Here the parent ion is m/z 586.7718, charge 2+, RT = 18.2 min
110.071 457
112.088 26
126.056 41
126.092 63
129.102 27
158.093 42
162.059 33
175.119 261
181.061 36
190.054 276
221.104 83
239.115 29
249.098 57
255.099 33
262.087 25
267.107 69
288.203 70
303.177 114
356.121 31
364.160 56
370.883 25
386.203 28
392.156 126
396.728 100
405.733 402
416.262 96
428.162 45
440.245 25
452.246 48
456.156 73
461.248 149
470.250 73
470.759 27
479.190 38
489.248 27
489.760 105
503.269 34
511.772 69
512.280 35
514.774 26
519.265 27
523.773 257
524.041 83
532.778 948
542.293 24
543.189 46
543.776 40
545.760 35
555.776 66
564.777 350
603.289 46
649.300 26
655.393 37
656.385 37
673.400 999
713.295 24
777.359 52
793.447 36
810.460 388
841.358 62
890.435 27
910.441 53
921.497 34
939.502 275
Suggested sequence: (+42.01)-M(+15.99)EHSK(+86.00)QIR
Certainty: near certain
Mods: acetylation on the N-terminus, oxidation on M1 and malonylation on K5
Elemental formula: C47H77N15O18S
Calculated mass: 1171.5292 Da
Precursor mass error: -0.1 ppm
Intensity explained: 22%
Protein match: Glycogen debranching enzyme (Agl, F8VPN4)
Organism: Mus musculus
Measured neutral mass: 1171.529 Da
Peaks accounted for: 175.12 y1, 288.20 y2, 416.26 y3, 190.05 b1, 456.16 b3, 543.19 b4, 158.09 y1-NH3, 255.10 b2-CH4SO, 392.16 b3-CH4SO, 479.19 b4-CH4SO, 162.06 a1, 428.16 a3, 110.07 immonium H, 112.09 immonium R-NH3

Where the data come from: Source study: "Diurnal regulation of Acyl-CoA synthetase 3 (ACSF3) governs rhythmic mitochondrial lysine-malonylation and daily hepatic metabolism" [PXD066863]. The sample originates from Mus musculus. Sample details: material: liver; genotype: Acsf3 knockdown (sh-Acsf3); time: 21 hour; extract: anti-malonyl-lysine antibody enrichment; spike-in: heavy SILAC liver reference mix. Proteolysis was carried out with trypsin. Data were collected with HCD fragmentation on Orbitrap Exploris 480.